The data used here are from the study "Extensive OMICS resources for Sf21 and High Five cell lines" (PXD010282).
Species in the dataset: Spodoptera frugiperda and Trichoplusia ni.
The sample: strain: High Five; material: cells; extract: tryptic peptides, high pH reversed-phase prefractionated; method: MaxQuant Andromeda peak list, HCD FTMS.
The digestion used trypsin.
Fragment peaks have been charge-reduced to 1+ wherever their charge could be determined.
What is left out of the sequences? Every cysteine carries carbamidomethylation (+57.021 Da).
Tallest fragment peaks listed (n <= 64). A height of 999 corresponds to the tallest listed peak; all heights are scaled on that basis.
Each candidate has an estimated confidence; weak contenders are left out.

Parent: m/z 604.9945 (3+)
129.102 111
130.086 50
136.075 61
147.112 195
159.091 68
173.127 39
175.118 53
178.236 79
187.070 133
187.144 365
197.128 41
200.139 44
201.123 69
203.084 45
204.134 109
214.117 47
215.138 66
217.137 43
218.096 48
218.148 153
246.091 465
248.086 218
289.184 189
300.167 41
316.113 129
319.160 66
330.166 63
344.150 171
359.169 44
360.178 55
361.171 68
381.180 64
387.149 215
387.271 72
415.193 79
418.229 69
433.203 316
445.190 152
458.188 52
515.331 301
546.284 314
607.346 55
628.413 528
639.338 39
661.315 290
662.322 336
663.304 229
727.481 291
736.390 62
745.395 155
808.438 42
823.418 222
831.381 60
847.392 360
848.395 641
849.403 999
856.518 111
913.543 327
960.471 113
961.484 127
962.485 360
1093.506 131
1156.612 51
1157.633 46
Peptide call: TIDDIVDQGEVIQVLR
Confidence in the match: 99%
Calculated mass: 1811.9629 Da | Error: -0.7 ppm | Bond coverage: 11 of 15 | Precursor neutral mass: 1811.962 Da
Ions assigned:
  175.118 y1
  387.271 y3
  515.331 y4
  628.413 y5
  727.481 y6
  856.518 y7
  913.543 y8
  1156.612 y10
  215.138 b2
  330.166 b3
  445.190 b4
  197.128 b2-H2O
  639.338 b6-H2O
  187.144 a2